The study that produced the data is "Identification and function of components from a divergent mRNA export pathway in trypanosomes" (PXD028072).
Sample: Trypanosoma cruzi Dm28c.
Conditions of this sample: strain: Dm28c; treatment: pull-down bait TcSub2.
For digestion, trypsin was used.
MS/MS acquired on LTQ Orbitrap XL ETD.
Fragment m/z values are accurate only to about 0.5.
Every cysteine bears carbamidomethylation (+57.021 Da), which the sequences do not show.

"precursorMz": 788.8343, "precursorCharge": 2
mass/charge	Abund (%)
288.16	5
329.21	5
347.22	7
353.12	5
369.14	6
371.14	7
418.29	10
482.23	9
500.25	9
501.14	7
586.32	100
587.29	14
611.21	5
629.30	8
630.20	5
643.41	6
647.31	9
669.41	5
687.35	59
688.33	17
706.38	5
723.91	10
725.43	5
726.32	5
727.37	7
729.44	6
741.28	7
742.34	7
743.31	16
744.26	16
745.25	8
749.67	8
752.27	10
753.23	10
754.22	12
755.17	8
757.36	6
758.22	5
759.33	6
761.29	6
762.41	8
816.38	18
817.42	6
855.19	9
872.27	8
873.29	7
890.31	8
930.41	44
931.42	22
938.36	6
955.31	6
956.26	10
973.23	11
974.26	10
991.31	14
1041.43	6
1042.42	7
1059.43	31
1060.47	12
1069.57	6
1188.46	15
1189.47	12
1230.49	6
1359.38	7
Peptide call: SN(deam)GEEENETPAAEAK [fair, 70%]
Identified fragments:
y6 586.32
y7 687.35
y9 930.41
y10 1059.43
y9 M+1 931.42
y8 816.38
y7 M+1 688.33
b7-NH3 744.26
b7-H2O 743.31
y11 1188.46
y6 M+1 587.29
b9 991.31
y10 M+1 1060.47
y11 M+1 1189.47
b9-H2O 973.23
y4 418.29
b5-H2O 500.25
b6 647.31
b7-NH3 M+1 745.25
b6-H2O 629.30
b8-H2O 872.27
b8 890.31
y3 347.22
y10-NH3 1042.42
b13 1359.38
b4-H2O 371.14
y8 M+1 817.42
b12 1230.49
y10-H2O 1041.43
b7 761.29
y3-H2O 329.21
y7-H2O 669.41